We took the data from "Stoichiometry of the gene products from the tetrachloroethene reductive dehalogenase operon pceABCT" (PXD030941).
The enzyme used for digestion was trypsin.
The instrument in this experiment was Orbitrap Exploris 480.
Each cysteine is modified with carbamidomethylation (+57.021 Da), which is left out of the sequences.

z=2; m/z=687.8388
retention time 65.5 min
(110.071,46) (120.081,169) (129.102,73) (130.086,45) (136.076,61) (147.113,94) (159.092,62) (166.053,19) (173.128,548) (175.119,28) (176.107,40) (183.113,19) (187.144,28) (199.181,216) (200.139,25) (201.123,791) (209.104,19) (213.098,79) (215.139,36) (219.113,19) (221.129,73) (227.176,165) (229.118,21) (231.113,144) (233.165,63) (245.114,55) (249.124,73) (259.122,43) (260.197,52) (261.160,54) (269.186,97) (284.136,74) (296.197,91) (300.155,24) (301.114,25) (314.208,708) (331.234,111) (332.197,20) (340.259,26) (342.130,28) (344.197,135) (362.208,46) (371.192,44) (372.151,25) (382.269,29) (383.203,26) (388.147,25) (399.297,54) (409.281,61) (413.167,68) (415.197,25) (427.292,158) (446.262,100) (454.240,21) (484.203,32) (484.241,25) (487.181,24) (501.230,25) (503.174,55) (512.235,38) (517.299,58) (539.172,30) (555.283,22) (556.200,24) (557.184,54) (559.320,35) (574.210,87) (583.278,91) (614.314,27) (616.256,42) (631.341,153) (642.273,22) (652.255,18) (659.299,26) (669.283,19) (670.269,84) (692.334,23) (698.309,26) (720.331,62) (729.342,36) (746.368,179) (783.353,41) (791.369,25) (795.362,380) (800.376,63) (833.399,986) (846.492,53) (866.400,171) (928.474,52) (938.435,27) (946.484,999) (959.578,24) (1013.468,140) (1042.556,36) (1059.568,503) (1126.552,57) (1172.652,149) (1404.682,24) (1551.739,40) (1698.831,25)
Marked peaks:
213.098 → y2
284.136 → y3
383.203 → y4
454.240 → y5
583.278 → y6
698.309 → y7
795.362 → y8
866.400 → y9
1013.468 → y10
1126.552 → y11
249.124 → b2
362.208 → b3
231.113 → b2-H2O
344.197 → b3-H2O
221.129 → a2
110.071 → immonium H
120.081 → immonium F
Top candidate: FTLFAPDEAVAHG
Reliability: confident, 99%
PTMs: none
Molecular formula: C64H91N15O19
Precursor error: +1.1 ppm
Matched intensity: 17%
Backbone bonds with an ion: 10 of 12
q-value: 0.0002
Neutral mass: 1373.663 Da
Order taken from the database: F1-T2, H12-G13